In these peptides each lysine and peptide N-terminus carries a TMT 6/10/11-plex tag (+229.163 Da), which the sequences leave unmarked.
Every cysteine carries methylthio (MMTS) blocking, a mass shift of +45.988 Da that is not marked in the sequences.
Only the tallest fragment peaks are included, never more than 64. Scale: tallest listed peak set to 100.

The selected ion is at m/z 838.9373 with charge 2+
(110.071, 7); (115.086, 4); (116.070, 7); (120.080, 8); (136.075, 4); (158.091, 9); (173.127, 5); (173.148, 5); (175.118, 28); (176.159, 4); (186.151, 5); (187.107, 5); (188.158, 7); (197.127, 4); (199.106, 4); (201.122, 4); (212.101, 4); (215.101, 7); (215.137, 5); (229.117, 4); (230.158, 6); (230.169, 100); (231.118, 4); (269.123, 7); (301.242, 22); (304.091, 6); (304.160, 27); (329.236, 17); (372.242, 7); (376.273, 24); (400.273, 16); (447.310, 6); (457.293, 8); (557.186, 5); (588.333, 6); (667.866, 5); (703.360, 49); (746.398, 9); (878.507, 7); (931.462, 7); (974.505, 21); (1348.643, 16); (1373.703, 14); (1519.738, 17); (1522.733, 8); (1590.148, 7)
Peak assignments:
y1 175.12
y2 304.16
y6 746.40
y8 974.51
y12 1348.64
b1 329.24
b2 400.27
b3 457.29
b4 588.33
b5 703.36
b7 931.46
b11 1373.70
y1-NH3 158.09
a1 301.24
internal TV-CO 173.13
internal DV-CO 187.11
internal LT-H2O 197.13
internal TV 201.12
internal DV 215.10
internal LT 215.14
internal VE 229.12
internal GMD 304.09
cleaved tag 230.17
First choice: VAGMDVELTVEER (confident, 99%)
Modifications: only the fixed ones; Chemical formula: C68[13C]4H122N17[15N]O25S; Monoisotopic mass: 1675.8654 Da; Share of listed intensity explained: 71%; Backbone bonds with an ion: 8 of 12; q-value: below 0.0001; Measured neutral mass: 1675.860 Da; Order not fixed by the main ion series: V6-E7, L8-E11

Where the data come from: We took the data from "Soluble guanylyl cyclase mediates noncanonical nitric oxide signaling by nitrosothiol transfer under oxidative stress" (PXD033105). Species in the dataset: Mus musculus and Rattus norvegicus. Protein digestion was performed with trypsin. Recorded on Q Exactive HF.